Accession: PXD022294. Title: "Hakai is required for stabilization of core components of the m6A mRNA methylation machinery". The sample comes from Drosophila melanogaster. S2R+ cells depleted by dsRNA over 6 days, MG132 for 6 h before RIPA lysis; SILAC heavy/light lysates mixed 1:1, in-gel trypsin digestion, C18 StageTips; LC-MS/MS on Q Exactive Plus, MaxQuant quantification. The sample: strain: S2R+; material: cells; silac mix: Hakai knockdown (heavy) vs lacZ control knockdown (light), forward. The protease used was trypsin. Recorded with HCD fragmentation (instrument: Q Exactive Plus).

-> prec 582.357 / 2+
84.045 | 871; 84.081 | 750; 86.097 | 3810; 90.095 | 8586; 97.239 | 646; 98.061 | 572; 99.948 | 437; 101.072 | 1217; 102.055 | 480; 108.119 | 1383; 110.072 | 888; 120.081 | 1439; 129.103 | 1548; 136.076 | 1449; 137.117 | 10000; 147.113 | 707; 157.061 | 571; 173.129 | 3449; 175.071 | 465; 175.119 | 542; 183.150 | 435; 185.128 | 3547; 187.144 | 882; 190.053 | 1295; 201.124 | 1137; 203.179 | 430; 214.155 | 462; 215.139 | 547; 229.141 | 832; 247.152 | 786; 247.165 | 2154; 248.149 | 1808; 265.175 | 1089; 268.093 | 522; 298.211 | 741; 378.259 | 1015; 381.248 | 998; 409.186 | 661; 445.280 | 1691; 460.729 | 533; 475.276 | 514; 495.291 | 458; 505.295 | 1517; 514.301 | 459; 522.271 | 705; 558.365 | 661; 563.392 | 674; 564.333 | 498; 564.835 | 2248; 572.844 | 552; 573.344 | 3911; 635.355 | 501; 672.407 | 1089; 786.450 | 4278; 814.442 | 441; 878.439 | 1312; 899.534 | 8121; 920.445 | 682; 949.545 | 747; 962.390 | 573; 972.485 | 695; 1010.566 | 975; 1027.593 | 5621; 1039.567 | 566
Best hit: K[Label:13C(6)15N(2)]QINNIFLR[Label:13C(6)15N(4)]
ID confidence: 99%
PTMs: a heavy SILAC label on K1 and a heavy SILAC label on R9; Explained intensity: 45%; Bond coverage: 8 of 8; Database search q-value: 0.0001; From protein: Widerborst, isoform H (wdb, A0A6F7R657); Precursor neutral mass: 1162.699 Da
Peak assignments:
  899.534 y7
  1027.593 y8
  786.450 y6
  573.344 prec-H2O²⁺
  86.097 immonium L/I
  185.128 y1
  247.165 b2-H2O
  248.149 b2-NH3
  445.280 y3
  120.081 immonium F
  101.072 immonium Q
  265.175 b2
  672.407 y5
  378.259 b3
  1010.566 y8-NH3
  84.045 immonium Q-NH3
  298.211 y2
  558.365 y4
  475.276 b4-NH3
  514.301 y8²⁺